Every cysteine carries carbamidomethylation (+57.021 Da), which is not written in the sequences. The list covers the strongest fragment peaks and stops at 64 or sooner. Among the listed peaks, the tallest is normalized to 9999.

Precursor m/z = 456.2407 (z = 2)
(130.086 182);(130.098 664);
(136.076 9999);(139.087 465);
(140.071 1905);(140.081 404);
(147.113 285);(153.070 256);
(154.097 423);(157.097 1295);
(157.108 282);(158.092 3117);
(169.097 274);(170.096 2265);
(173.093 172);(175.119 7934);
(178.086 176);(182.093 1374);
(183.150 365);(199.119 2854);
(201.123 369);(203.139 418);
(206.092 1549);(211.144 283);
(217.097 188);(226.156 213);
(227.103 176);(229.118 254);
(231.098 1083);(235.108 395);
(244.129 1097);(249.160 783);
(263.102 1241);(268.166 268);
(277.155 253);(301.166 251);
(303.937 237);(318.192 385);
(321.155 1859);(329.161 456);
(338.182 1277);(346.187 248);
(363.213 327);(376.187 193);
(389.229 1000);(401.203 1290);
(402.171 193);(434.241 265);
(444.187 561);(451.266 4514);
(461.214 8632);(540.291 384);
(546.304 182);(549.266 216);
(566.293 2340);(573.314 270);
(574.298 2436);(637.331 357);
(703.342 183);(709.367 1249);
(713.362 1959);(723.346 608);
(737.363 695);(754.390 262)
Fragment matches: 175.119 y1 +R; 346.187 y3 +GN; 461.214 y4 +D; 574.298 y5 +L; 201.123 b2 +SL; 338.182 b3 +H; 451.266 b4 +L; 566.293 b5 +D; 737.363 b7 +GN; 157.108 y1-H2O; 158.092 y1-NH3; 444.187 y4-NH3; 709.367 a7; 229.118 internal LD
Sequence: SLHLDGNR
Assignment confidence: good, 90%
Calculated monoisotopic mass: 910.4621 Da; Matched intensity: 45%; Cleavages seen: 5 of 7; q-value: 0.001; Organism: Equus caballus; Observed mass: 910.467 Da

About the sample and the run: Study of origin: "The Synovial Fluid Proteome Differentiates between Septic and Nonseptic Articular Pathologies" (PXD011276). This sample is of Equus caballus origin. Conditions of this sample: material: synovial fluid; health: osteochondrosis; extract: ProteoMiner low-abundance protein enrichment, on-bead tryptic digest. Protein cleavage by trypsin. For these measurements the instrument was Q Exactive.